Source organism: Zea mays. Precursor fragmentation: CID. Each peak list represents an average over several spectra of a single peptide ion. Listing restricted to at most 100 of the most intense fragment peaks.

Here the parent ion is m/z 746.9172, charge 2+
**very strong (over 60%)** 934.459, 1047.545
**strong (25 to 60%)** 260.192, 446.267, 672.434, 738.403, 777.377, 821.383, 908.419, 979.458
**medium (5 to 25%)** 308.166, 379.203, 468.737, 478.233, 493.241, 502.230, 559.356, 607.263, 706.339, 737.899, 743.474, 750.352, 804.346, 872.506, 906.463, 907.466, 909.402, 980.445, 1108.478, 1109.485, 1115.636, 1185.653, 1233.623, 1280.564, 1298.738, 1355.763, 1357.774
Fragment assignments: 260.192 [y2 +LK] | 446.267 [y3 +W] | 559.356 [y4 +L] | 672.434 [y5 +L] | 743.474 [y6 +A] | 872.506 [y7 +E] | 1185.653 [y10 +ANQ] | 1298.738 [y11 +L] | 1355.763 [y12 +G] | 308.166 [b3 +HGL] | 379.203 [b4 +A] | 493.241 [b5 +N] | 750.352 [b7 +QE] | 821.383 [b8 +A] | 934.459 [b9 +L] | 1047.545 [b10 +L] | 1233.623 [b11 +W] | 804.346 [b8-NH3] | 906.463 [a9] | 737.899 [prec-H2O++] | 738.403 [prec-NH3++] | 907.466 [a9 isotope]
Suggested sequence: HGLANQEALLWLK (0.99)
Modifications: none
Chemical formula: C69H109N19O18
Matched intensity: 69%